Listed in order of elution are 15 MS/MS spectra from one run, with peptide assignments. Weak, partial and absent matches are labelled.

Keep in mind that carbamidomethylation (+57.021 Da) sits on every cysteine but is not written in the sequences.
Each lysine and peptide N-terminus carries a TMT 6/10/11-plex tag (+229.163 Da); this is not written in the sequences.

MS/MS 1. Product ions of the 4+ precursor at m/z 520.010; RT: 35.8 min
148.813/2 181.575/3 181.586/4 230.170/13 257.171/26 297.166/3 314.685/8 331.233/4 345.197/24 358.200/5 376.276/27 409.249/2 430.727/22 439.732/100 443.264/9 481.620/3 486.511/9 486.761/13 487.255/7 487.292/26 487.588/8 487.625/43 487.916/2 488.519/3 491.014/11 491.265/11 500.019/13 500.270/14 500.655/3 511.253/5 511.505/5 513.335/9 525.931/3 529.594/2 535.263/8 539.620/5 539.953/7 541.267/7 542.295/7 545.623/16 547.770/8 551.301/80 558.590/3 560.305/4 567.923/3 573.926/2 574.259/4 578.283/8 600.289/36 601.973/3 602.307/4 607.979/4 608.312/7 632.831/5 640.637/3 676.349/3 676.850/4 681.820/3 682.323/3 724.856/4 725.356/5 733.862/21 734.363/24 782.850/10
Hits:
1. N[Deamidated]KNS[Phospho]TDYSDHK 45%
Ion assignments: 439.73 is y5(2+); 551.30 is b6-98(2+); 600.29 is b6(2+); 376.28 is y1; 257.17 is y2(2+); 345.20 is b1; 734.36 is b9-98(2+) isotope; 430.73 is y5-18(2+); 733.86 is b9-98(2+); 230.17 is tag ion; 782.85 is b9(2+); 443.26 is b4-98(2+); 513.34 is y2; 314.69 is y3(2+); 547.77 is y7(2+); 578.28 is y10(3+); 358.20 is y4(2+); 632.83 is b7-98(2+); 676.85 is b8-98(2+) isotope; 567.92 is b10(3+); 682.32 is b7(2+) isotope; 681.82 is b7(2+); 676.35 is b8-98(2+)

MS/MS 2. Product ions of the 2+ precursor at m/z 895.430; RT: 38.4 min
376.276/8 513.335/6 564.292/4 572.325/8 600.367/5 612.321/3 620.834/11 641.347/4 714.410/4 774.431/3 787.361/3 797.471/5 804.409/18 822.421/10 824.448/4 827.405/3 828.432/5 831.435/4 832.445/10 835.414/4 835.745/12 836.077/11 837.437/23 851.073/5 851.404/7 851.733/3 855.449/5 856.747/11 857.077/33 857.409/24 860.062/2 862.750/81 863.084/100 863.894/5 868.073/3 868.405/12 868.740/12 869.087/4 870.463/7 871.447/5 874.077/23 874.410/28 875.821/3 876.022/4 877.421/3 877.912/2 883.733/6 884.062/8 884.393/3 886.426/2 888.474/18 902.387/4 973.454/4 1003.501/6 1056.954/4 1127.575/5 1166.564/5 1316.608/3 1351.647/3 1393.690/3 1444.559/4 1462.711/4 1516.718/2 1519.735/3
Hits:
1. S[Phospho]NIYN[Deamidated]NSSSHK 70%
Ion assignments: 888.47 is y6; 804.41 is b5-98; 376.28 is y1; 870.46 is y6-18; 1003.50 is y7; 513.34 is y2; 600.37 is y3; 871.45 is y6-17; 1166.56 is y8; 902.39 is b5; 1316.61 is b10-98; 1393.69 is y10; 787.36 is b4; 774.43 is y5; 886.43 is precursor-18(2+)

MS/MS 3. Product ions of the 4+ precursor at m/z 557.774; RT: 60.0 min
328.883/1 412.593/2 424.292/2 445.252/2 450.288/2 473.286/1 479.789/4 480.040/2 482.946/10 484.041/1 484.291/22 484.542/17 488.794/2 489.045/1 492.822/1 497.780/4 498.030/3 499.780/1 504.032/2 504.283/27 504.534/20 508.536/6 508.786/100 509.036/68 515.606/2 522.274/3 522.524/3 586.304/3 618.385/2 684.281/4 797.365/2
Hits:
1. ATS[Phospho]DLS[Phospho]S[Phospho]IHNKK 30%
2. AT[Phospho]SDLS[Phospho]S[Phospho]IHNKK 20%
Same sequence; the site is what is uncertain.
Ion assignments for the first candidate: 684.28 is b4; 586.30 is b4-98; 515.61 is y8(3+); 797.37 is b5; 424.29 is y3(2+); 328.88 is y4(3+); 492.82 is y4(2+)

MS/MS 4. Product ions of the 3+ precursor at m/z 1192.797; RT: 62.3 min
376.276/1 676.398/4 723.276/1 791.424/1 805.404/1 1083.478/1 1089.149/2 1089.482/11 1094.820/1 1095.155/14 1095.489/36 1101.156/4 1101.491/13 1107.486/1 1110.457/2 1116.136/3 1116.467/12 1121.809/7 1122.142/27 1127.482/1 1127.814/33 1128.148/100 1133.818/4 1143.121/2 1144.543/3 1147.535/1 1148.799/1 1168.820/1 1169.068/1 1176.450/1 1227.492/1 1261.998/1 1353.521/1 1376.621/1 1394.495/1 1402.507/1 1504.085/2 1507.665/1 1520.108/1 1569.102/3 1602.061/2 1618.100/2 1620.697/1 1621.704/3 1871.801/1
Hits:
1. NPNSYNNNNNMNSYYS[Phospho]HNS[Phospho]S[Phospho]DYHK 60%
2. NPNSYNNNNNMNS[Phospho]YYSHNS[Phospho]S[Phospho]DYHK 5%
3. NPNSYNNNNNMNS[Phospho]YYS[Phospho]HNSS[Phospho]DYHK 5%
Same sequence; the site is what is uncertain.
Ion assignments for the first candidate: 676.40 is y3; 723.28 is y9-98(2+); 805.40 is b5; 1620.70 is b12; 791.42 is y4; 376.28 is y1; 1147.54 is b8

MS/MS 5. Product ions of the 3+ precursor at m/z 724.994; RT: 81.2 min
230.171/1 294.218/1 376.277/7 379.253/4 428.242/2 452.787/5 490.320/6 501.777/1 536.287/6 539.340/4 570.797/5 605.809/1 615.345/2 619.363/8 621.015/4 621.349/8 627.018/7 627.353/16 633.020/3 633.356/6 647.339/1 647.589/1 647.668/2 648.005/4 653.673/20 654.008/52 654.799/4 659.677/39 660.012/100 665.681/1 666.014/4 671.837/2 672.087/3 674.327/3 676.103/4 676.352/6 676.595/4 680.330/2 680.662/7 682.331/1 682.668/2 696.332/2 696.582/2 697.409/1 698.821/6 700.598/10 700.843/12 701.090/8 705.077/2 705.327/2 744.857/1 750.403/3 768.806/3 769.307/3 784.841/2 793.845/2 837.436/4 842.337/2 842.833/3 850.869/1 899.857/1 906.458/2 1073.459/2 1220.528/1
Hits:
1. KS[Phospho]TFS[Phospho]S[Phospho]SMENK 50%
2. KST[Phospho]FS[Phospho]S[Phospho]SMENK 30%
Same sequence; the site is what is uncertain.
Taxon: Plasmodium falciparum
Ion assignments for the first candidate: 619.36 is y3; 376.28 is y1; 536.29 is b5-98(2+); 490.32 is y2; 452.79 is b4-98(2+); 379.25 is b3-98(2+); 837.44 is y5; 769.31 is b8-18(2+) isotope; 768.81 is b8-18(2+); 842.83 is b9(2+) isotope; 750.40 is y4; 428.24 is b3(2+); 842.34 is b9(2+); 1073.46 is y7-98; 906.46 is y6-98; 501.78 is b4(2+); 230.17 is tag ion; 294.22 is b1(2+); 1220.53 is y8-98

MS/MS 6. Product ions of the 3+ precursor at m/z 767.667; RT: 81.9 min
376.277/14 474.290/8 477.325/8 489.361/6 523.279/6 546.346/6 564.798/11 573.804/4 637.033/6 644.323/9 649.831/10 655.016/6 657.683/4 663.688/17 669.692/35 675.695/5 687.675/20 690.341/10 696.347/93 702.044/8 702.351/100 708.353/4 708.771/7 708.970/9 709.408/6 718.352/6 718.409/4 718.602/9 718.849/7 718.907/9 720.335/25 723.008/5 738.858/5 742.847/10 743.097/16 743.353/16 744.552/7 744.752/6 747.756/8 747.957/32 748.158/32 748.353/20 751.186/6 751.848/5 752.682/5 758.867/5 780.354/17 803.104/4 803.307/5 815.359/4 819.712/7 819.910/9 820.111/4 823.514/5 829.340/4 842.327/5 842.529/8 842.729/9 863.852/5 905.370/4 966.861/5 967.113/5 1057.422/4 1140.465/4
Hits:
1. KYS[Phospho]QTS[Phospho]T[Phospho]YS[Phospho]TK 45%
2. KYS[Phospho]QT[Phospho]S[Phospho]TYS[Phospho]TK 15%
3. KYS[Phospho]QT[Phospho]ST[Phospho]YS[Phospho]TK 10%
4. KY[Phospho]SQTS[Phospho]T[Phospho]YS[Phospho]TK 5%
Same sequence; the site is what is uncertain.
Ion assignments for the first candidate: 780.35 is b8-98(2+); 376.28 is y1; 564.80 is b5-18(2+); 644.32 is y3; 474.29 is b4-98(2+); 477.33 is y2; 546.35 is y3-98; 709.41 is y4-98; 523.28 is b4(2+); 863.85 is b9-98(2+); 1057.42 is y6-98; 573.80 is b5(2+); 829.34 is b8(2+)

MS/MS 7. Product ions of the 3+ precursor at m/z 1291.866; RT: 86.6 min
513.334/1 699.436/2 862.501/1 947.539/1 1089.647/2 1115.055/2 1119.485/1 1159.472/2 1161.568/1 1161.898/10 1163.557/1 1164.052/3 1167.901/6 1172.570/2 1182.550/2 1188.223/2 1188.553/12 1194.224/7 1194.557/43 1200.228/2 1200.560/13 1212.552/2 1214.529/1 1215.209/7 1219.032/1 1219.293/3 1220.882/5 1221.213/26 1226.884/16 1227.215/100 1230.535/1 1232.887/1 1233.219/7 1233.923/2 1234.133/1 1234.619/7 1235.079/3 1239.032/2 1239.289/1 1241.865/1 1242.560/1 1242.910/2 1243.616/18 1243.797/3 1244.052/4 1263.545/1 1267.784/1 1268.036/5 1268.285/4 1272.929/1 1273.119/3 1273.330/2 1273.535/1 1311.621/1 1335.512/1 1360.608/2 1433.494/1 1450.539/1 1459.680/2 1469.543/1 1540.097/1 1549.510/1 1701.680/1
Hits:
1. S[Phospho]YQGS[Phospho]QDYDDKES[Phospho]VNS[Phospho]SSQQYSVHK 30%
2. S[Phospho]Y[Phospho]QGSQDYDDKES[Phospho]VNSSS[Phospho]QQYSVHK 20%
3. S[Phospho]Y[Phospho]QGSQDYDDKES[Phospho]VNSS[Phospho]SQQYSVHK 10%
4. S[Phospho]Y[Phospho]QGSQDYDDKES[Phospho]VNS[Phospho]SSQQYSVHK 10%
Same sequence; the site is what is uncertain.
Ion assignments for the first candidate: 1164.05 is y15(2+) isotope; 1459.68 is y10; 1212.55 is y16-17(2+); 699.44 is y4; 1335.51 is b9-98; 1450.54 is b10-98; 513.33 is y2; 1433.49 is b9; 1163.56 is y15(2+); 862.50 is y5

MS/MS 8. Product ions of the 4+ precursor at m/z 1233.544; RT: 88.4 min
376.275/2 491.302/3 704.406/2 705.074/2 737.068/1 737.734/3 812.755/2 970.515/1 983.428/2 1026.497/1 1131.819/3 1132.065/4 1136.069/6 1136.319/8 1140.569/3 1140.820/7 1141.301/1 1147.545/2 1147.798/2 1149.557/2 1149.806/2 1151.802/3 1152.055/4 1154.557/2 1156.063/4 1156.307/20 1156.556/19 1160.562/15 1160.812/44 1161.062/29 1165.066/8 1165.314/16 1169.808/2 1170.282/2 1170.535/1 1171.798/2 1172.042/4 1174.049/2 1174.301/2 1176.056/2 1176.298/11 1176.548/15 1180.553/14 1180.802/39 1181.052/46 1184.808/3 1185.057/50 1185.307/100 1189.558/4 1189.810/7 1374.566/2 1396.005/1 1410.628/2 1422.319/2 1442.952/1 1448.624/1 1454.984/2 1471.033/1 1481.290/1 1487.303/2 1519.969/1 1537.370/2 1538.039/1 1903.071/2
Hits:
1. TS[Phospho]EENINYNS[Phospho]NNS[Phospho]NENSVQDKKS[Phospho]VEEHNIDDK 10%
2. TS[Phospho]EENINYNS[Phospho]NNSNENS[Phospho]VQDKKS[Phospho]VEEHNIDDK 10%
3. TS[Phospho]EENINYNSNNS[Phospho]NENS[Phospho]VQDKKS[Phospho]VEEHNIDDK 10%
4. TS[Phospho]EENINYNS[Phospho]NNS[Phospho]NENS[Phospho]VQDKKSVEEHNIDDK 10%
Same sequence; the site is what is uncertain.
Ion assignments for the first candidate: 491.30 is y2; 376.28 is y1; 1374.57 is b9; 983.43 is b6; 737.07 is y12(3+); 970.52 is y6

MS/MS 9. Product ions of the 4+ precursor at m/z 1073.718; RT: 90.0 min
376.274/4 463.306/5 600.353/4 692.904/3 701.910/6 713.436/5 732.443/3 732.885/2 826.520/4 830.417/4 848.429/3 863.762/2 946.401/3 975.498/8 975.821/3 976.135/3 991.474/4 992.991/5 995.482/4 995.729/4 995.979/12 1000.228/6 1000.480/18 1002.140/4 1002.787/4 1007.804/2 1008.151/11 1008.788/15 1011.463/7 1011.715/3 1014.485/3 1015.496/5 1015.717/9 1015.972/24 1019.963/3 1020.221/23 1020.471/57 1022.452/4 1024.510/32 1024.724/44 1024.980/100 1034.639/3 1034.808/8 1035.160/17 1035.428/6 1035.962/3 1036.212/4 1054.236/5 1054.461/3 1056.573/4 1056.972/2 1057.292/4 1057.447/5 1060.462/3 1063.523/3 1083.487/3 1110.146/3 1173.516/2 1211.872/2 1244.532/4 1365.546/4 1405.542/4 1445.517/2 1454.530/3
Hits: unknown

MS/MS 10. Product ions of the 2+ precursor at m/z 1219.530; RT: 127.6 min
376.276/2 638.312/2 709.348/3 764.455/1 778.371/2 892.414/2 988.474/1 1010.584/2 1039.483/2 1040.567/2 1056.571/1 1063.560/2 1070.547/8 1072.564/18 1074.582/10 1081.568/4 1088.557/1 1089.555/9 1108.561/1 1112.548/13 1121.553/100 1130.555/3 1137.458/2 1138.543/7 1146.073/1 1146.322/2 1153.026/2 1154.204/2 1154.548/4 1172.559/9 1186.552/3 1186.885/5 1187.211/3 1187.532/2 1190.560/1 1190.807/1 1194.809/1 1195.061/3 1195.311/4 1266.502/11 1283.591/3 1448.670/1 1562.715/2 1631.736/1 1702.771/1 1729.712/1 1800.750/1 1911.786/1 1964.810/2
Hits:
1. S[Phospho]IQAS[Phospho]NFEPSGS[Phospho]M[Oxidation]QLK 90%
Taxon: Plasmodium falciparum
Residues whose order the peaks leave open: S1-Q3, P9-S10, G11-S12, M13-L15
Ion assignments: 1266.50 is b8; 1074.58 is y8-98; 1172.56 is y8; 1154.55 is y8-18; 709.35 is b4; 1283.59 is y9-18; 1039.48 is b7-98; 1964.81 is b15-98; 1187.53 is precursor-64(2+); 638.31 is b3; 376.28 is y1; 1137.46 is b7; 892.41 is b6-98; 778.37 is b5-98; 1562.72 is y11; 1631.74 is y12-98; 1448.67 is y10; 1729.71 is y12; 1702.77 is y13-98; 764.46 is y4; 1108.56 is y8-64; 1800.75 is y13; 988.47 is y6; 1911.79 is y14-17

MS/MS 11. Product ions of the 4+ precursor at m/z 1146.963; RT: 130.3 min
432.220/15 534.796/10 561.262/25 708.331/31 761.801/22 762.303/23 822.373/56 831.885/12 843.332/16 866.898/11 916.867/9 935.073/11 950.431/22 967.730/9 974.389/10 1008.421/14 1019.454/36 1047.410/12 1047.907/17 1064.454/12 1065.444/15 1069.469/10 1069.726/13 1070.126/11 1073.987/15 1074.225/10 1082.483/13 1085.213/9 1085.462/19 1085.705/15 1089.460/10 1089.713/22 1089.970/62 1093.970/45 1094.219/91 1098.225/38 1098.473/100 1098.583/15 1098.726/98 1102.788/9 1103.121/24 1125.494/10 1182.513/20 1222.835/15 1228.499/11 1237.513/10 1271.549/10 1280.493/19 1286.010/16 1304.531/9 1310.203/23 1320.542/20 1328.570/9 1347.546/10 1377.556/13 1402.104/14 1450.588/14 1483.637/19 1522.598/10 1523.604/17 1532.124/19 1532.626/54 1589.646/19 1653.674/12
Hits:
1. QS[Phospho]SVKS[Phospho]QNNAS[Phospho]GENFSQM[Oxidation]NFYNQYS[Phospho]GANFEQER 45%
2. QSS[Phospho]VKS[Phospho]QNNAS[Phospho]GENFSQM[Oxidation]NFYNQYS[Phospho]GANFEQER 25%
3. QS[Phospho]S[Phospho]VKSQNNAS[Phospho]GENFSQM[Oxidation]NFYNQYS[Phospho]GANFEQER 15%
Same sequence; the site is what is uncertain.
Taxon: Plasmodium falciparum
Ion assignments for the first candidate: 822.37 is y6; 1532.63 is b21(2+) isotope; 1019.45 is y9-98; 708.33 is y5; 561.26 is y4; 762.30 is y12(2+) isotope; 761.80 is y12(2+); 950.43 is y8; 1182.51 is y10-98; 1532.12 is b21(2+); 1280.49 is y10; 1047.91 is y16(2+) isotope; 1523.60 is b21-17(2+); 843.33 is y13(2+); 432.22 is y3; 1065.44 is b14(2+); 1450.59 is b20(2+); 1008.42 is b13(2+); 1047.41 is y16(2+); 831.89 is b10(2+); 1522.60 is y12; 1237.51 is b17-18(2+); 534.80 is b5(2+); 916.87 is y14(2+)

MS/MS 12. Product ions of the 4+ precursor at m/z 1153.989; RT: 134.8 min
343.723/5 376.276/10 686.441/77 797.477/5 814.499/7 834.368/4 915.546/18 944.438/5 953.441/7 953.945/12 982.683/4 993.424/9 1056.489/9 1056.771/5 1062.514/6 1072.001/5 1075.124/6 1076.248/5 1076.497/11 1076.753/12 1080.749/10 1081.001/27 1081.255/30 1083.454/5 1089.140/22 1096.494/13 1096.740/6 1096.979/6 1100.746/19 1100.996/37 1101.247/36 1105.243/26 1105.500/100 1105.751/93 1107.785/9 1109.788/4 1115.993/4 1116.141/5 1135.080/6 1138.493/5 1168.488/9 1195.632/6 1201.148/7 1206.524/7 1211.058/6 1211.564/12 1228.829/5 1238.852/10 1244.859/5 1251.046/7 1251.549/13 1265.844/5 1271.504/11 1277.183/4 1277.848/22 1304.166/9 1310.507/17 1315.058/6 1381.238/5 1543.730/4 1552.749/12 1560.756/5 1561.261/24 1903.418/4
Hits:
1. NFDET[Phospho]SETHAESATRPFGVDGYS[Phospho]S[Phospho]ESFS[Phospho]ITQPNVK 25%
2. NFDET[Phospho]SETHAESATRPFGVDGYS[Phospho]SES[Phospho]FS[Phospho]ITQPNVK 25%
Same sequence; the site is what is uncertain.
Ion assignments for the first candidate: 686.44 is y4; 915.55 is y6; 1251.55 is b20(2+) isotope; 376.28 is y1; 993.42 is b15(2+); 1251.05 is b20(2+); 814.50 is y5; 1195.63 is y8; 797.48 is y5-17; 944.44 is b15-98(2+); 343.72 is y4(2+); 834.37 is b20(3+)

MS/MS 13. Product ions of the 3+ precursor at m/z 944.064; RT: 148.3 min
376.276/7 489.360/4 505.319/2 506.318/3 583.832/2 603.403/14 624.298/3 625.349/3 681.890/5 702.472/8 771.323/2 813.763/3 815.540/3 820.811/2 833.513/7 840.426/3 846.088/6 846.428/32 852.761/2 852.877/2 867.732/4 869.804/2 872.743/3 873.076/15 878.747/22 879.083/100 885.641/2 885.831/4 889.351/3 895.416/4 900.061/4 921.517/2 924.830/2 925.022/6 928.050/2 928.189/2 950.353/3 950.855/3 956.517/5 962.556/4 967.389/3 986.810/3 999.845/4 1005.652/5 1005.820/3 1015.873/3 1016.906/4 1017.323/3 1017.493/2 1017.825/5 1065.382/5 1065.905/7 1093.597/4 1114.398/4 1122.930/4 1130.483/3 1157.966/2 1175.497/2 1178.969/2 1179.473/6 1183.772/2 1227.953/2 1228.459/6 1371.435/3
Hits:
1. S[Phospho]NIS[Phospho]RNIS[Phospho]NS[Phospho]DMEMVNLK 85%
Taxon: Plasmodium falciparum
Residues whose order the peaks leave open: S1-I3, S4-D11
Ion assignments: 603.40 is y3; 702.47 is y4; 376.28 is y1; 833.51 is y5; 1228.46 is b17(2+) isotope; 489.36 is y2; 1114.40 is b15(2+); 962.56 is y6; 1093.60 is y7; 885.83 is b12-98(2+); 950.86 is b13-98(2+) isotope; 1015.87 is b14-98(2+); 624.30 is b3; 950.35 is b13-98(2+); 1227.95 is b17(2+); 1178.97 is b17-98(2+)

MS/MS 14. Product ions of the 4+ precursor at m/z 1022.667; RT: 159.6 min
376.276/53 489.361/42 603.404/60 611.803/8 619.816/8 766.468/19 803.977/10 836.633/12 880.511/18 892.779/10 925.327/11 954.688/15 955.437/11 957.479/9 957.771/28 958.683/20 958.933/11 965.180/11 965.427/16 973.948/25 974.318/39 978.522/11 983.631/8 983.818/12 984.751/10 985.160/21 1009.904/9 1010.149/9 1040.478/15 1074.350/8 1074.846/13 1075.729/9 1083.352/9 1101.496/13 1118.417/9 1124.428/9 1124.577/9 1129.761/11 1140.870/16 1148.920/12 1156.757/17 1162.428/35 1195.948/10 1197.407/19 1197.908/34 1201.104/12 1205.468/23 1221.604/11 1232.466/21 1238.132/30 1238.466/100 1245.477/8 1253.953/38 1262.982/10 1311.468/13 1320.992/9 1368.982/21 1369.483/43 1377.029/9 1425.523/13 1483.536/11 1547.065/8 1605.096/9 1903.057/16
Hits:
1. SPSS[Phospho]NCS[Phospho]HNS[Phospho]QEYSMDLIDDLNEDNYNLK 15%
2. S[Phospho]PS[Phospho]S[Phospho]NCSHNSQEYSMDLIDDLNEDNYNLK 15%
3. SPS[Phospho]S[Phospho]NCS[Phospho]HNSQEYSMDLIDDLNEDNYNLK 10%
4. S[Phospho]PSS[Phospho]NCS[Phospho]HNSQEYSMDLIDDLNEDNYNLK 10%
Same sequence; the site is what is uncertain.
Ion assignments for the first candidate: 603.40 is y3; 376.28 is y1; 1369.48 is b20(2+) isotope; 489.36 is y2; 974.32 is b13(2+); 1253.95 is b18(2+); 1197.91 is b17(2+) isotope; 1368.98 is b20(2+); 1197.41 is b17(2+); 766.47 is y4; 880.51 is y5; 1140.87 is b16(2+); 1311.47 is b19(2+); 1074.85 is b15-17(2+); 1425.52 is b21(2+); 1221.60 is y8-17; 925.33 is b6-17; 892.78 is b12(2+); 1124.58 is y7; 1083.35 is b15(2+); 619.82 is y8(2+); 1074.35 is b15-18(2+); 1547.07 is b23(2+)

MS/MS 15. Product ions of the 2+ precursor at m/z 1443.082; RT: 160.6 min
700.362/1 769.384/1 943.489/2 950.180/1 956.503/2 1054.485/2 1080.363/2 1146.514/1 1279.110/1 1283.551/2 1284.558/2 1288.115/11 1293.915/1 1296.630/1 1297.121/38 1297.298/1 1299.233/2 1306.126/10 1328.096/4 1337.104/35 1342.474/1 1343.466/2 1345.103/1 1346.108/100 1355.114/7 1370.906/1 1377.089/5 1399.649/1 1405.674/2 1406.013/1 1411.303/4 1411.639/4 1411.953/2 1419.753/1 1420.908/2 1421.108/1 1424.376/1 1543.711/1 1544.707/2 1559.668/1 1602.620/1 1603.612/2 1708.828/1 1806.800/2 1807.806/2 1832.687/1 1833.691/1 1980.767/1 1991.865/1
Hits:
1. HTYS[Phospho]S[Phospho]DFDFINDFNSYS[Phospho]K 25%
2. HTYS[Phospho]S[Phospho]DFDFINDFNS[Phospho]YSK 20%
3. HT[Phospho]YSS[Phospho]DFDFINDFNSYS[Phospho]K 10%
4. HT[Phospho]YSS[Phospho]DFDFINDFNS[Phospho]YSK 10%
Same sequence; the site is what is uncertain.
Ion assignments for the first candidate: 1284.56 is y8 isotope; 1080.36 is b6; 1603.61 is b10 isotope; 1054.49 is y6; 1283.55 is y8; 956.50 is y6-98; 1543.71 is y10; 1342.47 is b8; 1602.62 is b10; 700.36 is b4-98

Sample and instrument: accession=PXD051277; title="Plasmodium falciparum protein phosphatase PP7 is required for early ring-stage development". Taxonomy: Plasmodium falciparum 3D7. Experimental condition: strain: 3D7 DiCre PP7-HA:loxP; material: schizonts (saponin-lysed parasite pellet); medium: RPMI 1640 with Albumax II in human erythrocytes; extract: SMOAC phosphopeptide enrichment, basic reversed-phase fractionation; tmt channels: vehicle (DMSO) vs rapamycin-induced PP7 disruption, 5 each; fraction: fraction 4. Proteins were cut into peptides with trypsin. Which instrument and fragmentation? Orbitrap Eclipse and CID.